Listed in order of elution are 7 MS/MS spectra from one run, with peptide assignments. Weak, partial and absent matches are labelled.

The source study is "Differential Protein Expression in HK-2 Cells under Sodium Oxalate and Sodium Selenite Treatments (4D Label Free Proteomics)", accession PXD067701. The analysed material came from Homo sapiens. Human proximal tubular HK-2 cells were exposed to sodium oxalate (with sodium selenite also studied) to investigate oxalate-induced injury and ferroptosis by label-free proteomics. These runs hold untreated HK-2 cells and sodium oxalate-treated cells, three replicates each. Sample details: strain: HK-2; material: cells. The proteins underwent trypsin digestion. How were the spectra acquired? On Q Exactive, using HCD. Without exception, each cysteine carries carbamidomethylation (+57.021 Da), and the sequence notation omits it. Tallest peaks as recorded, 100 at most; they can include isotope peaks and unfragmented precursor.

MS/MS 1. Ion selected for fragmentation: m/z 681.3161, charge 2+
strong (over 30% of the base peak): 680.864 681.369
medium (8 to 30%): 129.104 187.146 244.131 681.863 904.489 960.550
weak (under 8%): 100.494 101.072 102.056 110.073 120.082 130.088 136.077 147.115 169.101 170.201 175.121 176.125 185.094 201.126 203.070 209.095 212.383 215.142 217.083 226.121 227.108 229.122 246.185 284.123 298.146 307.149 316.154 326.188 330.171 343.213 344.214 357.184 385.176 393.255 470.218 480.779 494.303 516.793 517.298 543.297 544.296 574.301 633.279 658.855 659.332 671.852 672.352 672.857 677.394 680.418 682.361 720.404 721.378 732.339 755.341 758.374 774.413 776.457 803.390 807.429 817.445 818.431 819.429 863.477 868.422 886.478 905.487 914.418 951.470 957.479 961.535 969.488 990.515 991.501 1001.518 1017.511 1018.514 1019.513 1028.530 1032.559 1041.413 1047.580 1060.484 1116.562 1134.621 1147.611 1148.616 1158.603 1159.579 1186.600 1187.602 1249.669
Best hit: DSVEQAVYYCK (90%)
Peptide ends: one end was not made by the enzyme; Residues whose order the peaks leave open: D1-S2, E4-Q5
What each peak is: 147.115 y1, 307.149 y2, 470.218 y3, 633.279 y4, 732.339 y5, 803.390 y6, 1060.484 y8, 1159.579 y9, 203.070 b2, 129.104 y1-18, 130.088 y1-17, 914.418 y7-17, 284.123 b3-18, 101.072 Imm-Q, 102.056 Imm-E, 136.077 Imm-Y

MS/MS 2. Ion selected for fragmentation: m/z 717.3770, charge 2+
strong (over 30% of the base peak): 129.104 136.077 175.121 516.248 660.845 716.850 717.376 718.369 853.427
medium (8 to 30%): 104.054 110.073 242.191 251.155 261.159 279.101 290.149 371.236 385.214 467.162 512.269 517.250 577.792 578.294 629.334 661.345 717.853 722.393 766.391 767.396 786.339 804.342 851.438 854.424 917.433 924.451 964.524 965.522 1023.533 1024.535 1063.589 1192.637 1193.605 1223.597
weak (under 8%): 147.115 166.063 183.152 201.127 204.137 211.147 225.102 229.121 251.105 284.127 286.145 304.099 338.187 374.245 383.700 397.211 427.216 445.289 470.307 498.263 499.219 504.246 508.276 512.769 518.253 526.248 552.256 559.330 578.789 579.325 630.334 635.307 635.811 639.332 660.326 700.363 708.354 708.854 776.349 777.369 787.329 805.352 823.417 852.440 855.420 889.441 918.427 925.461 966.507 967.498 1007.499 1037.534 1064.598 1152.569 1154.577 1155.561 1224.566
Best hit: LPADITEDEFKR (85%)
Peptide ends: one end was not made by the enzyme; Residues whose order the peaks leave open: L1-P2, T6-D8, E9-K11
What each peak is: 175.121 y1, 579.325 y4, 924.451 y7, 1037.534 y8, 1152.569 y9, 1223.597 y10, 211.147 b2, 397.211 b4, 183.152 a2, 708.354 parent-18^2, 717.376 parent^2, 708.854 parent-18^2+i, 925.461 y7+i

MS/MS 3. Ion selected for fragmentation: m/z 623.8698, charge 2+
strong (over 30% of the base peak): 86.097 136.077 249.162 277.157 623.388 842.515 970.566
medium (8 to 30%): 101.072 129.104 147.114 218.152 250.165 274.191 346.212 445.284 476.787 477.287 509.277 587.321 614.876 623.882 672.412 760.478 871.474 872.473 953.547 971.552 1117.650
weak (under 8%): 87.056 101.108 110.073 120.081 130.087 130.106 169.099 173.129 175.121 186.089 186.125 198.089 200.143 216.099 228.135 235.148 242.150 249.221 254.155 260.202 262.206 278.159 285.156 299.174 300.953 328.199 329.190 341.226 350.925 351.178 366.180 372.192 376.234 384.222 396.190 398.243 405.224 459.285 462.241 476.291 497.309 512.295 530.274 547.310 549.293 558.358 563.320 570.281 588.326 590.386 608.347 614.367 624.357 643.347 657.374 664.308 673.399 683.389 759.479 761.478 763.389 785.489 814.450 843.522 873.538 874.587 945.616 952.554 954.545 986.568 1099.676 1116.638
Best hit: YIQGINLVQAK (99%)
Peptide ends: one end was not made by the enzyme; Residues whose order the peaks leave open: Y1-I2
What each peak is: 147.114 y1, 218.152 y2, 346.212 y3, 445.284 y4, 558.358 y5, 672.412 y6, 785.489 y7, 842.515 y8, 970.566 y9, 277.157 b2, 405.224 b3, 462.241 b4, 129.104 y1-18, 130.087 y1-17, 200.143 y2-18, 329.190 y3-17, 328.199 y6-17^2, 953.547 y9-17, 249.162 a2, 186.089 internal QG, 228.135 internal IN, 242.150 internal IQ, 285.156 internal GIN, 299.174 internal IQG, 398.243 internal GINL, 86.097 Imm-L/I, 87.056 Imm-N, 101.072 Imm-Q, 101.108 Imm-K, 136.077 Imm-Y, 130.106 y1-18+i, 250.165 a2+i, 278.159 b2+i, 843.522 y8+i, 954.545 y9-17+i

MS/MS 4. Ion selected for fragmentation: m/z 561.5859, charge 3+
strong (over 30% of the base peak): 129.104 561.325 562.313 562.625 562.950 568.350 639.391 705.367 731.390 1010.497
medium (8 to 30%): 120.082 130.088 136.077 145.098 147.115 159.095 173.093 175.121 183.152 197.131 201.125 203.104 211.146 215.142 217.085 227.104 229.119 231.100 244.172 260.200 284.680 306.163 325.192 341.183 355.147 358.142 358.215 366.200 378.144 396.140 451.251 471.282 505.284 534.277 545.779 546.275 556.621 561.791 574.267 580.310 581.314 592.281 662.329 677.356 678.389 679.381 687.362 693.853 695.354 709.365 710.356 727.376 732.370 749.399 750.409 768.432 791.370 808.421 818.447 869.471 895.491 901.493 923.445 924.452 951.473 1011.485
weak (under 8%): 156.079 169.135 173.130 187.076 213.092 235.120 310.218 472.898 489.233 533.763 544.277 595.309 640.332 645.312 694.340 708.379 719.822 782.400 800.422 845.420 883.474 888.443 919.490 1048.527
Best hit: DECDKMLEQLDMR (70%)
What each peak is: 175.121 y1, 306.163 y2, 534.277 y4, 662.329 y5, 791.370 y6, 719.822 y11^2, 645.312 y5-17, 217.085 a2

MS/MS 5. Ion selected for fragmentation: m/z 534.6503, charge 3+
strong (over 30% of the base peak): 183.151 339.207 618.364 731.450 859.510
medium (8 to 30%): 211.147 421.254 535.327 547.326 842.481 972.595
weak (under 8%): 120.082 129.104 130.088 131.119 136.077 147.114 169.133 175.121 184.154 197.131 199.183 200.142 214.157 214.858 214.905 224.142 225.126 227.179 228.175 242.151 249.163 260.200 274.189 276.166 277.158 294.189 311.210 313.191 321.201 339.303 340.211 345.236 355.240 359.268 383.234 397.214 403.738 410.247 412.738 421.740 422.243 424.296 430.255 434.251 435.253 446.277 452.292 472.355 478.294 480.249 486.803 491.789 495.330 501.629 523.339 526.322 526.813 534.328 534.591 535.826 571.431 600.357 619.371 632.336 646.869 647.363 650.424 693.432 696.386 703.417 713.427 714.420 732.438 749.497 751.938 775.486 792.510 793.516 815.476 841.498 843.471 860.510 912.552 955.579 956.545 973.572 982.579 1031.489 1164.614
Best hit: VPIKEEGDYVLVLK (90%)
Peptide ends: one end was not made by the enzyme; Residues whose order the peaks leave open: E5-Y9
What each peak is: 147.114 y1, 260.200 y2, 359.268 y3, 472.355 y4, 571.431 y5, 1164.614 y10, 646.869 y11^2, 703.417 y12^2, 751.938 y13^2, 501.629 y13^3, 197.131 b2, 129.104 y1-18, 130.088 y1-17, 211.147 b4-17^2, 169.133 a2, 136.077 Imm-Y

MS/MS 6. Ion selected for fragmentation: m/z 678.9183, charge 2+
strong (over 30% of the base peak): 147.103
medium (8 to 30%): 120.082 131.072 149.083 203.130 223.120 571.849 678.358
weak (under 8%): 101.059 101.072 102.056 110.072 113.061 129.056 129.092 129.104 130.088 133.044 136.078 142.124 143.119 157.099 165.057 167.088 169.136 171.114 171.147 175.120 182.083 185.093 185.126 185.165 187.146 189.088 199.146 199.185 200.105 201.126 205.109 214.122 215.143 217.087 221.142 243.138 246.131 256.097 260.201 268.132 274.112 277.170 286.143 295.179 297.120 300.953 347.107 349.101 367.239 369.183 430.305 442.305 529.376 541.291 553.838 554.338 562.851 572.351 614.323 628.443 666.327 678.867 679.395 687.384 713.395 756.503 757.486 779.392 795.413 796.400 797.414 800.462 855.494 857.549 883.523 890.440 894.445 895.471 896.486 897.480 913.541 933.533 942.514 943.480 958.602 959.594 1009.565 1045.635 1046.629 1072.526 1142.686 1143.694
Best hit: ITPSTTQVVGILK (99%)
Peptide ends: one end was not made by the enzyme; Residues whose order the peaks leave open: I1-T2, G10-I11, L12-K13
What each peak is: 260.201 y2, 430.305 y4, 529.376 y5, 628.443 y6, 756.503 y7, 857.549 y8, 958.602 y9, 1045.635 y10, 1142.686 y11, 571.849 y11^2, 215.143 b2, 129.104 y1-18, 130.088 y1-17, 187.146 a2, 101.072 Imm-Q, 572.351 y11^2+i, 1143.694 y11+i

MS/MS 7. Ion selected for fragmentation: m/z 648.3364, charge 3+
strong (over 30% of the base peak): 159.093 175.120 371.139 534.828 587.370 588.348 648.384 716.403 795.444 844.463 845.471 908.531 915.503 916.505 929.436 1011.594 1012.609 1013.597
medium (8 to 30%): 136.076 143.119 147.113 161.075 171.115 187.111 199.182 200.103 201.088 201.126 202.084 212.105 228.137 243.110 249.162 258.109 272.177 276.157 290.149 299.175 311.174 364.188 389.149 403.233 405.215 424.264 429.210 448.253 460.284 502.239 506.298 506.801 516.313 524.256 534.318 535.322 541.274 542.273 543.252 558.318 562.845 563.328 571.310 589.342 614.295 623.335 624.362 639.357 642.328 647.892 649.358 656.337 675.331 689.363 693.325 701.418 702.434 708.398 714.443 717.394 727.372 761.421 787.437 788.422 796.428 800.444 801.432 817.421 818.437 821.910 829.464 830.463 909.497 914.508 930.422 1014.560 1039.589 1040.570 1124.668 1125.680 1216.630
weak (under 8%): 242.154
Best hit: INADELASDVAGAEALLDR (99%)
Peptide ends: one end was not made by the enzyme; Residues whose order the peaks leave open: I1-N2, D4-E5, S8-D9, E14-A15
What each peak is: 175.120 y1, 290.149 y2, 403.233 y3, 516.313 y4, 716.403 y6, 787.437 y7, 844.463 y8, 915.503 y9, 1014.560 y10, 1216.630 y12, 228.137 b2, 299.175 b3, 543.252 b5, 656.337 b6, 727.372 b7, 929.436 b9, 642.328 parent-18^3, 258.109 internal GAE, 845.471 y8+i, 916.505 y9+i